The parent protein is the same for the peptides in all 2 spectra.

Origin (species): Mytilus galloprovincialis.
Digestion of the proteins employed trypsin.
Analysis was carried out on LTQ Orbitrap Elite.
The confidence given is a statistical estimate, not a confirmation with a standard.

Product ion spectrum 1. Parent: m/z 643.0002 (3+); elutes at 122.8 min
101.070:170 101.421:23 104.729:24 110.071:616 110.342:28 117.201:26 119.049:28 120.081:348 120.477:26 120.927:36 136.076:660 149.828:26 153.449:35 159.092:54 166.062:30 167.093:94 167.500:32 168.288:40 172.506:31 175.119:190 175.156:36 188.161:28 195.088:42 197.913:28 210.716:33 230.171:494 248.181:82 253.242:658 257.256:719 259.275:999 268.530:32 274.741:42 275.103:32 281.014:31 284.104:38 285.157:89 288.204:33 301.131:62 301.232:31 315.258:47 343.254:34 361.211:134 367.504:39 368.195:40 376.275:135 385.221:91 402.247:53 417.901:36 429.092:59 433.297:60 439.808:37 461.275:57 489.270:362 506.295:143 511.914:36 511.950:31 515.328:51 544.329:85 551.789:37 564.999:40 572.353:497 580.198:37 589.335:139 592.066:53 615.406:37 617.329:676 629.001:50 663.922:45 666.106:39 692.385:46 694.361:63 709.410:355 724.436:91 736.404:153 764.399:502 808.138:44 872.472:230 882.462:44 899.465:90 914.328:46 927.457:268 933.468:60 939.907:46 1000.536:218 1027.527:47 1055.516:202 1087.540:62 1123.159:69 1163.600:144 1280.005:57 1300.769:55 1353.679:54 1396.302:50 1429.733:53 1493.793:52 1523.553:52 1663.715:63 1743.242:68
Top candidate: [+229.1629]-MQQFYQYHGINLR - 99%
Assigned peaks:
101.07,imm. Q
110.07,imm. H
120.08,imm. F
136.08,imm. Y
167.09,internal HG-CO
175.12,y(1)
195.09,internal HG
230.17,whole tag
285.16,internal GIN
288.20,y(2)
301.13,internal YH
361.21,b(1)
385.22,y(3)-NH3
402.25,y(3)
461.28,a(2)
489.27,b(2)
515.33,y(4)
572.35,y(5)
589.34,a(3)
617.33,b(3)
692.39,y(6)-NH3
709.41,y(6)
736.40,a(4)
764.40,b(4)
872.47,y(7)
899.47,a(5)
927.46,b(5)
1000.54,y(8)
1027.53,a(6)
1055.52,b(6)
1163.60,y(9)

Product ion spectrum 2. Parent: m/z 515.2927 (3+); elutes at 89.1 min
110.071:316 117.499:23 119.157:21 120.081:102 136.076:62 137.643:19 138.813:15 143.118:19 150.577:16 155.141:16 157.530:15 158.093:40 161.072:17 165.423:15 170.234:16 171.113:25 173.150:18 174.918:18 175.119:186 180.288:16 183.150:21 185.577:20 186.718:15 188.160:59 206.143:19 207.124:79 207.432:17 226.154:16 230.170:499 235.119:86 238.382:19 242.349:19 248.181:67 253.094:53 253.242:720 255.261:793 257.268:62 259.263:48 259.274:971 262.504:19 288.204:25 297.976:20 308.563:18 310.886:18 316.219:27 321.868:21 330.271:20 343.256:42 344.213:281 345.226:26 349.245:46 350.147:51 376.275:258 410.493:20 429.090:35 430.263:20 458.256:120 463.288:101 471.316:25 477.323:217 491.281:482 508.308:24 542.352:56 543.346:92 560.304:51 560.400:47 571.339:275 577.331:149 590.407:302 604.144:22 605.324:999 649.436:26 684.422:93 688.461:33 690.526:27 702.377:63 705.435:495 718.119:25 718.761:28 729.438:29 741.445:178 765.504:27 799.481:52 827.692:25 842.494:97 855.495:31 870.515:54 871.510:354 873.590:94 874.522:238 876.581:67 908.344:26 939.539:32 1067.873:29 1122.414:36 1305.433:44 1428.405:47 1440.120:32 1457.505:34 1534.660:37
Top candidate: [+229.1629]-NFNPHDLTK[+229.1629] - 99%
Assigned peaks:
110.07,imm. H
120.08,imm. F
230.17,whole tag
316.22,a(1)
344.21,b(1)
350.15,internal PHD
376.28,y(1)
463.29,a(2)
477.32,y(2)
491.28,b(2)
577.33,a(3)
590.41,y(3)
605.32,b(3)
702.38,b(4)
705.44,y(4)
842.49,y(5)
939.54,y(6)

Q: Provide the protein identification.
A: Uncharacterized protein (MGAL_10B048345, A0A8B6EE40).

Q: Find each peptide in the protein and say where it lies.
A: NFNPHDLTK (283-291), MQQFYQYHGINLR (328-340).

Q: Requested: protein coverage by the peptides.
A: 2% coverage, from 22 of 1121 residues.